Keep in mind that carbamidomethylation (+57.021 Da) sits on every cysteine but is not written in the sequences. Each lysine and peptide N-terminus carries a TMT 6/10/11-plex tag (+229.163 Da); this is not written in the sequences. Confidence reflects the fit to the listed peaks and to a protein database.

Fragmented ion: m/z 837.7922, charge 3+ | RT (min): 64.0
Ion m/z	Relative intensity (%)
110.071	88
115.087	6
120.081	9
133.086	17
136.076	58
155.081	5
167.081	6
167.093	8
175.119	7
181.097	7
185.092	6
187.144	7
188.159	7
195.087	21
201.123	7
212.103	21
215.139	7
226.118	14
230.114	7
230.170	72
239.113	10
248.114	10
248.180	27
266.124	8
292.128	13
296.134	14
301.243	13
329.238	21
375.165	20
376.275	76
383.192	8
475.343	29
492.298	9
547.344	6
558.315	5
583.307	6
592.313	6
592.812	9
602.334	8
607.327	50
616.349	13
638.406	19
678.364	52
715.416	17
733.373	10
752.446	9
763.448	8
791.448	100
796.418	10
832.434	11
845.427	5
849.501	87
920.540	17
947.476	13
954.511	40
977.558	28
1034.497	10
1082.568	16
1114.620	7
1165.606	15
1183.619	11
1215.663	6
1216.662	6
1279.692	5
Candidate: VYDALYQTITHGAPNYVK
Estimated confidence: very high
Chemical formula: C111[13C]8H181N25[15N]2O32
Calculated mass: 2510.3575 Da
Bonds covered: 17 of 17
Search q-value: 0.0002
Precursor neutral mass: 2510.355 Da
Order not fixed by the main ion series: none
Peak identities:
376.275 → y1
475.343 → y2
638.406 → y3
752.446 → y4
849.501 → y5
920.540 → y6
977.558 → y7
1114.620 → y8
1215.663 → y9
329.238 → b1
492.298 → b2
607.327 → b3
678.364 → b4
791.448 → b5
954.511 → b6
1082.568 → b7
1183.619 → b8
796.418 → b12^2
1165.606 → b8-H2O
301.243 → a1
763.448 → a5
167.093 → int(HG-CO)
187.144 → int(TI-CO)
195.087 → int(HG)
212.103 → int(PN)
215.139 → int(TI)
226.118 → int(GAP)
230.114 → int(QT)
239.113 → int(TH)
266.124 → int(HGA)
292.128 → int(YQ)
296.134 → int(THG)
375.165 → int(PNY)
110.071 → Imm-H
136.076 → Imm-Y
230.170 → whole tag
1216.662 → y9 M+1

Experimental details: The protease here was trypsin.